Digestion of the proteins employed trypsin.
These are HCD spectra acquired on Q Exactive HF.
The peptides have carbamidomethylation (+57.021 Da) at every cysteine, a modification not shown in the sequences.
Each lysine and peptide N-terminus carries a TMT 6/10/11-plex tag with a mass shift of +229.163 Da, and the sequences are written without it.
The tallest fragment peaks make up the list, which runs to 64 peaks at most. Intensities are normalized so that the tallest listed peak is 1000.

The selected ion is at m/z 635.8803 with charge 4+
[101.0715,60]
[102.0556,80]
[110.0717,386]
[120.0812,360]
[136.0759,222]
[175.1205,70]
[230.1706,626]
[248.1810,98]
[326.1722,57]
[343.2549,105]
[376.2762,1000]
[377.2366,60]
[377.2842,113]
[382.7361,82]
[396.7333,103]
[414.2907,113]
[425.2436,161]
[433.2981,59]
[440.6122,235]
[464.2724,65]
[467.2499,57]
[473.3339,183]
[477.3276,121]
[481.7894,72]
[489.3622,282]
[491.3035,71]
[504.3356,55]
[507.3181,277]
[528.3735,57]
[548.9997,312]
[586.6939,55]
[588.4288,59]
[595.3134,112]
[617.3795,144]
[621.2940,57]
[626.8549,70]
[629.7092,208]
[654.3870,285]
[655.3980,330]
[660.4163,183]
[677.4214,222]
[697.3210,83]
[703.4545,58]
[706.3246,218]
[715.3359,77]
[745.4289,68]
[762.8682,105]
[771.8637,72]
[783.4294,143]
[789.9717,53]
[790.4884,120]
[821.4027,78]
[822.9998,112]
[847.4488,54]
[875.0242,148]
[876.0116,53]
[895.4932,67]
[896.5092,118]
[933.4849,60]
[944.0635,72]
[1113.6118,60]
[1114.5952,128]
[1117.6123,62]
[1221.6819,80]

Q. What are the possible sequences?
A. IAPSGHGLKPLDIEFMK (confidence 99%)

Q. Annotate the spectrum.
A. Imm-E (102.0556) | Imm-H (110.0717) | Imm-F (120.0812) | tag ion (230.1706) | internal-PLD (326.1722) | b1 (343.2549) | y1 (376.2762) | b6^2 (396.7333) | b2 (414.2907) | b7^2 (425.2436) | b9^3 (440.6122) | b8^2 (481.7894) | y2 (507.3181) | internal-GLK (528.3735) | b12^3 (548.9997) | b13^3 (586.6939) | b14^3 (629.7092) | y3 (654.3870) | b5 (655.3980) | b9^2 (660.4163) | y4 (783.4294) | y9^2 (789.9717) | b12^2 (822.9998) | y11^2 (875.0242) | y5 (896.5092) | b14^2 (944.0635) | y8 (1221.6819)

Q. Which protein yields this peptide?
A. Septin-7 (Septin7, Q9WVC0), residues 164 to 180; the same sequence is also encoded elsewhere (other genes: 1).

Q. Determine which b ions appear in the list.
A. b1, b2, b5, b6, b7, b8, b9, b12, b13 and b14.

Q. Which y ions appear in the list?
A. y1, y2, y3, y4, y5, y8, y9 and y11.